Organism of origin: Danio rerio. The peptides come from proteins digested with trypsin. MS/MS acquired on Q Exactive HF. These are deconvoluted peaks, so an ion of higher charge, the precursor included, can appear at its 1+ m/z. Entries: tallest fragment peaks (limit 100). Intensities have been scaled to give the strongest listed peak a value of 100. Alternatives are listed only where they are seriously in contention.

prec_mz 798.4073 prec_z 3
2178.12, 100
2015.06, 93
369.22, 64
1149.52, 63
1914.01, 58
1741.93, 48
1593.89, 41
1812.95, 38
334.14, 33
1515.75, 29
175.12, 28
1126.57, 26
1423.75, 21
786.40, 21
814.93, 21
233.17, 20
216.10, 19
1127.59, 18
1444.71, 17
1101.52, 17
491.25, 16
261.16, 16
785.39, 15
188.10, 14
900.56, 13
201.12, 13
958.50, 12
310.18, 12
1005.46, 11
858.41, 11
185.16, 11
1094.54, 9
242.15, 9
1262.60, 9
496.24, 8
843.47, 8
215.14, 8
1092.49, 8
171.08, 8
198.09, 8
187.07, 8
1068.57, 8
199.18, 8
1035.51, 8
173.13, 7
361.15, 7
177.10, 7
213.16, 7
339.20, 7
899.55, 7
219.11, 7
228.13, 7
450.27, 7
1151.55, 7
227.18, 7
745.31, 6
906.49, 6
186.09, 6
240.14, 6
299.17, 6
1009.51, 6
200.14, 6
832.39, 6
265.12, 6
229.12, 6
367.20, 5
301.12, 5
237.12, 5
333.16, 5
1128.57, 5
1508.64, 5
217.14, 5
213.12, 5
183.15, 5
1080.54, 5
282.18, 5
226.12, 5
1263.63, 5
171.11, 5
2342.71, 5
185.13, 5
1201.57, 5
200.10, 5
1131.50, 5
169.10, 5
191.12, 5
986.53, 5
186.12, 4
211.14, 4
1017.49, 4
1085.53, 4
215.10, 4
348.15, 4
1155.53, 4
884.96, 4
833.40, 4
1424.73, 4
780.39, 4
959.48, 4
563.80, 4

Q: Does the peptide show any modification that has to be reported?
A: No modifications to list.

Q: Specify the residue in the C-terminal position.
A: Arginine, R.

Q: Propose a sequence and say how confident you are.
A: NTYTTALLAYTFSLARDTNTR, 0.99

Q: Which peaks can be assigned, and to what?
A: 173.13 (SL-28 internal), 175.12 (y1), 185.13 (AL internal), 188.10 (a2), 198.09 (b2-18), 199.18 (LL-28 internal), 201.12 (SL internal), 216.10 (b2), 227.18 (LL internal), 237.12 (y4-18^2+), 265.12 (TY internal), 361.15 (b3-18), 491.25 (y4), 814.93 (y14^2+), 1101.52 (b20-17^2+), 1263.63 (y11-18), 1444.71 (y12), 1515.75 (y13), 1741.93 (y15), 1812.95 (y16), 1914.01 (y17), 2015.06 (y18), 2178.12 (y19)